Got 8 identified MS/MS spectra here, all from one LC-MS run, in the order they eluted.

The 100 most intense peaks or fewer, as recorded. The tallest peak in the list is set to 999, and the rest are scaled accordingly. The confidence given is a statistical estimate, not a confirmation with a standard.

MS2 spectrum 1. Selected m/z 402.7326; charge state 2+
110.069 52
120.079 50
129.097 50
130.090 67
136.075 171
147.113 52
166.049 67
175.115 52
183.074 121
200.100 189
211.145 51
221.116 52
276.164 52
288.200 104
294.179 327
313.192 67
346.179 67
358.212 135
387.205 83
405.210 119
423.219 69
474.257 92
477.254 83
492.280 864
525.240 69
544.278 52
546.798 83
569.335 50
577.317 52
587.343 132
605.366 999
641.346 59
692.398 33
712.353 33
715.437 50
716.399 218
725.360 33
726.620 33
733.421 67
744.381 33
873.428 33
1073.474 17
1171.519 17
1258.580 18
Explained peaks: y1 +K 147.113; y2 +F 294.179; y4 +PT 492.280; y5 +L 605.366; y6 +Q 733.421; b2 +AQ 200.100; b3 +L 313.192; y5-H2O 587.343; y6-NH3 716.399; y6-H2O++ 358.212; b2-NH3 183.074; LP internal 211.145; imm(F) 120.079
Top hit: AQLPTFK (99%)

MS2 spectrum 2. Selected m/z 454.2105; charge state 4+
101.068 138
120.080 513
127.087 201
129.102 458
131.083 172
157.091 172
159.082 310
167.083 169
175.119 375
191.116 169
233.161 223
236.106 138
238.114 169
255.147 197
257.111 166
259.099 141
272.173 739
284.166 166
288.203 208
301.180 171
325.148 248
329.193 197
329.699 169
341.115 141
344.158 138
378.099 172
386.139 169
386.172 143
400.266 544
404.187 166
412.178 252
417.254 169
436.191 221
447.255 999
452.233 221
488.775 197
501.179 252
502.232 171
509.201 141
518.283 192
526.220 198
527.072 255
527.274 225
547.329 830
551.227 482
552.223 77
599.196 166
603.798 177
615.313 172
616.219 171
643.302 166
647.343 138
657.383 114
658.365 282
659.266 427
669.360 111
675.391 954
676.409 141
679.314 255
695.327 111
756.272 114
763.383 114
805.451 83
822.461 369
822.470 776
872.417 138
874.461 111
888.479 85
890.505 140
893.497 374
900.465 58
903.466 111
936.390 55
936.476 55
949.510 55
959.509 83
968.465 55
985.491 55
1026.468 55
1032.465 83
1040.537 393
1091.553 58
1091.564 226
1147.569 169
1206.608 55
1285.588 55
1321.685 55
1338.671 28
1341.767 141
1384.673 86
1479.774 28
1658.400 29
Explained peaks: y1 +R 175.119; y2 +P 272.173; y3 +K 400.266; y4 +F 547.329; y5 +Q 675.391; y6 +F 822.461; y7 +A 893.497; y7++ 447.255; y8 +M[Oxidation] 1040.537; b7 659.266; y2-NH3 255.147; y5-NH3 658.365; y6-NH3 805.451; y9-CH4SO 1091.564; b3-H2O 238.114; b4-H2O 325.148; b5-H2O 412.178; b6-H2O 526.220; b8-H2O 756.272; a2 131.083; DDM[Oxidation] internal 378.099; PSSNDD internal 616.219; imm(F) 120.080
Top hit: TGPSSNDDM[Oxidation]AFQFKPR (99%)

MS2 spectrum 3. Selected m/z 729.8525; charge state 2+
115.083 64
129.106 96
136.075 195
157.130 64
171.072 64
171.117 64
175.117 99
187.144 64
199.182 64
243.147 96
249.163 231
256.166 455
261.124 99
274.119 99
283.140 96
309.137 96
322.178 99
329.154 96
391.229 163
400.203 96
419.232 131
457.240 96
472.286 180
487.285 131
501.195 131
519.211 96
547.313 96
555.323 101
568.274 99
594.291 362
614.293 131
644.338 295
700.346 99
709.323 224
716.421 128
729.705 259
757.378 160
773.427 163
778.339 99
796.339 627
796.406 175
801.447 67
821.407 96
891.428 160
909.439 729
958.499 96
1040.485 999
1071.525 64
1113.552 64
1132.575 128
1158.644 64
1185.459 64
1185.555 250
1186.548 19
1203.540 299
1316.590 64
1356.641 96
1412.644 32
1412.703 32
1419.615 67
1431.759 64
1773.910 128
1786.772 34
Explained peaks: y6 594.291; y7 +D 709.323; y8 +S 796.339; y9 +I 909.439; y10 +M 1040.485; y11 +Y 1203.540; b3 +AAL 256.166; b4 +Y 419.232; y2-NH3 261.124; y8-H2O 778.339; y9-H2O 891.428; y11-H2O 1185.555; imm(Y) 136.075; y11-H2O M+1 1186.548
Top hit: AALYMISDASGTMK (90%)

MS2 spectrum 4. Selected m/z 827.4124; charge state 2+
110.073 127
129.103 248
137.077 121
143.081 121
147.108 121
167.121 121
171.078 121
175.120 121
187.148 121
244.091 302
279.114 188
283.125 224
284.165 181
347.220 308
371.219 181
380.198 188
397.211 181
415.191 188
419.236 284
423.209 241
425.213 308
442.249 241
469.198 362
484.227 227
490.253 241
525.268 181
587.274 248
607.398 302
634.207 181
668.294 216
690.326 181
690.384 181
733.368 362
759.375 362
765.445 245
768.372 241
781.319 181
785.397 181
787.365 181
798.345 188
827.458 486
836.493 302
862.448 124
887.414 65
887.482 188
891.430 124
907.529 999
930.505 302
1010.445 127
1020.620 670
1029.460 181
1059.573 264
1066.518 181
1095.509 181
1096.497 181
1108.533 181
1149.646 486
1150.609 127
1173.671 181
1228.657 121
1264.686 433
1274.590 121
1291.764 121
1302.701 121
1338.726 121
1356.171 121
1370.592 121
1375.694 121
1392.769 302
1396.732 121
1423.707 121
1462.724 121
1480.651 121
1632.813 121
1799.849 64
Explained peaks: y7 765.445; y8 +A 836.493; y9 +A 907.529; y10 +L 1020.620; y11 +E 1149.646; y12 +D 1264.686; y13 +Q 1392.769; b5 634.207; y1-H2O 129.103; y13-NH3 1375.694
Top hit: C[Carbamidomethyl]TQDELAASAFLTVK (90%)

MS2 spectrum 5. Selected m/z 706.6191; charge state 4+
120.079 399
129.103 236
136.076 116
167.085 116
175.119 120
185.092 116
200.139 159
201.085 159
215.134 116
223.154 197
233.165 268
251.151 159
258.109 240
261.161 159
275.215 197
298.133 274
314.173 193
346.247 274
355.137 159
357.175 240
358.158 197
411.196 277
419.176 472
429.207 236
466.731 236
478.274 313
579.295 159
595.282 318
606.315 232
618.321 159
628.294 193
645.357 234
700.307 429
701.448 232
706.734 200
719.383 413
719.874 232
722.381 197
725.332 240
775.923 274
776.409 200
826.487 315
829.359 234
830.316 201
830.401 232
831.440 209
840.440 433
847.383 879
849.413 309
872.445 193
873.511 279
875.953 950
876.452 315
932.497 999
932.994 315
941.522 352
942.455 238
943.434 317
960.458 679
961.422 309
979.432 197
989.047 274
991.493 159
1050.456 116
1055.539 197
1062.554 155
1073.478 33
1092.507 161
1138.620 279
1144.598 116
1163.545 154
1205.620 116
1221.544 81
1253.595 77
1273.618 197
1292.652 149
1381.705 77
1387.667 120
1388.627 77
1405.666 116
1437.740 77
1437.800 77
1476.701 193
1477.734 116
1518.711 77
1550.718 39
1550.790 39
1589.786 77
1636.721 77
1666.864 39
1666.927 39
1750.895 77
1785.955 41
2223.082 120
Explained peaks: y3 +AKK 346.247; y6 +IEI 701.448; y8 +GD 873.511; y10 +HQ 1138.620; y13 +GQN 1437.740; y13++ 719.383; y14++ +I 775.923; y15++ +E 840.440; y16 +A 1750.895; y16++ 875.953; y17++ +I 932.497; y18++ +I 989.047; y19++ +F 1062.554; b7 700.307; b8 +F 847.383; b9 +I 960.458; b11 +IA 1144.598; b12 +E 1273.618; y1-H2O 129.103; y11-NH3++ 618.321; y15-H2O++ 831.440; b8-H2O 829.359; b9-H2O 942.455; b9-NH3 943.434; b10-H2O 1055.539; a3 200.139; AE internal 201.085; FI-CO internal 233.165; FI internal 261.161; IAE internal 314.173; DIE internal 358.158; imm(F) 120.079; y16++ M+1 876.452; y17++ M+1 932.994
Top hit: IGGTNPC[Carbamidomethyl]FIIAEIGQNHQGDIEIAKK (90%)

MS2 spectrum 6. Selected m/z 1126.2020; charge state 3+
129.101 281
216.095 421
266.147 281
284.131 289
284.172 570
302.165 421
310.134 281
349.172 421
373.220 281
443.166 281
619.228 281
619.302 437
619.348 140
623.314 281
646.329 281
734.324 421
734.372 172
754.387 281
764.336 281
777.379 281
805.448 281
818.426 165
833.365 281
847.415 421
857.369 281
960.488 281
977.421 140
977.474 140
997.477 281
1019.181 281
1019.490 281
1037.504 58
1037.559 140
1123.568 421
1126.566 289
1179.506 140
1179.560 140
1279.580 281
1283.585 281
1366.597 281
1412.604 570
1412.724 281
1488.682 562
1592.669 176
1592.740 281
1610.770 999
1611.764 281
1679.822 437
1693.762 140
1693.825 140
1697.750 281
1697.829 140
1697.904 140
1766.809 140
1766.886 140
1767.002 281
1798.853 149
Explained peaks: y3 +DSK 349.172; y6 +NGV 619.302; y7 +D 734.324; y8 +L 847.415; y9 +I 960.488; y10 +Y 1123.568; y11 +C[Carbamidomethyl] 1283.585; y12 +E 1412.604; y15 +SPT 1697.750; y26++ 1488.682; b3 +TSL 302.165; b15 1679.822; b16 +S 1766.886; y1-H2O 129.101; y14-H2O 1592.740; PFK internal 373.220
Top hit: TSLVSQSSPFKQEM[Oxidation]LSPTEC[Carbamidomethyl]YILDNGVDSK (90%)

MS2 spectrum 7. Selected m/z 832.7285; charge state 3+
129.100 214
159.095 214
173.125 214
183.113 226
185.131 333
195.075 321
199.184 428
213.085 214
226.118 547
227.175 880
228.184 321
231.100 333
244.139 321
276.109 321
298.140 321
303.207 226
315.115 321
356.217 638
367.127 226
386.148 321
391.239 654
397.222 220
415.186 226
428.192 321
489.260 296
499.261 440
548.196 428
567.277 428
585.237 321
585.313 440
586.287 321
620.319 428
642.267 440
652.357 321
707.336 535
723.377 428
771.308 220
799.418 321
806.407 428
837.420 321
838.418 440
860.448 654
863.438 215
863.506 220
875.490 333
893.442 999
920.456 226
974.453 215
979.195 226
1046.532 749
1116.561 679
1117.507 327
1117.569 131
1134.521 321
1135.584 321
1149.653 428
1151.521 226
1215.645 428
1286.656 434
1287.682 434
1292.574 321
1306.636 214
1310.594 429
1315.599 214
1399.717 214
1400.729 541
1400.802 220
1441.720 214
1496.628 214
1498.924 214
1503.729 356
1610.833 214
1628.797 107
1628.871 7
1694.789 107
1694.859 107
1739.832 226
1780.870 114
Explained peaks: y3 +PFK 391.239; y5 +DN 620.319; y6 +S 707.336; y7 +V 806.407; y8 +S 893.442; y10 +EE 1151.521; b2 +LA 185.131; y10-NH3 1134.521; y12-NH3 1292.574; imm(W) 159.095
Top hit: LAMNSIINGSWGTEESVSDNPFK (90%)

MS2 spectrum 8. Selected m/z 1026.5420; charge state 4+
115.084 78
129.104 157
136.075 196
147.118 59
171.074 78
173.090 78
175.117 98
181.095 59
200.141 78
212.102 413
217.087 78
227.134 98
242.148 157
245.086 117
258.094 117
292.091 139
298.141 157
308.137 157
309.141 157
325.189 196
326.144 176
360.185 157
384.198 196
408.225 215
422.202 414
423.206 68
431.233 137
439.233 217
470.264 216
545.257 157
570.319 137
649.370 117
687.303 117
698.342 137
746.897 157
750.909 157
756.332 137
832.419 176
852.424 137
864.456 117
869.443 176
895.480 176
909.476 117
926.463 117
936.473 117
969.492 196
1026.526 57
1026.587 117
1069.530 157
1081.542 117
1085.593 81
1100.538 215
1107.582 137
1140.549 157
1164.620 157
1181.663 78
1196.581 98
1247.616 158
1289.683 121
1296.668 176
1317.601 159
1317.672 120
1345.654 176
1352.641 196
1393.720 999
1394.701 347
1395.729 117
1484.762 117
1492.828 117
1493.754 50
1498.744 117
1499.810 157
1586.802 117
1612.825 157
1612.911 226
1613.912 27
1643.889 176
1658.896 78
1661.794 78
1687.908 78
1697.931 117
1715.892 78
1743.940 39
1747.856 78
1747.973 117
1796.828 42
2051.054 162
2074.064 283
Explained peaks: y3 +NFK 408.225; y9 1081.542; y11 +TN 1296.668; y13++ +VP 746.897; b2 +NP 212.102; b3 +N 326.144; b4 +L 439.233; b8 869.443; b14 1393.720; b19++ 969.492; b20 +L 2051.054; b21++ +Y 1107.582; b3-H2O 308.137; b4-NH3 422.202; b8-NH3 852.424; b27-NH3++ 1395.729; imm(Y) 136.075; b4-NH3 M+1 423.206
Top hit: NPNLPYVAPISGGLREGMALYLQGVVPTNADQFVINFK (90%)

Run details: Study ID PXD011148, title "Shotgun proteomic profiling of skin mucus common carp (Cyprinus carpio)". Derived from Cyprinus carpio. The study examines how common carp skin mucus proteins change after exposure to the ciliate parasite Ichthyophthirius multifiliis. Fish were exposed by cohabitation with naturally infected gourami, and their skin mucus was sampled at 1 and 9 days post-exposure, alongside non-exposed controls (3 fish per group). The proteins underwent trypsin digestion. The peptides were measured on TripleTOF 5600.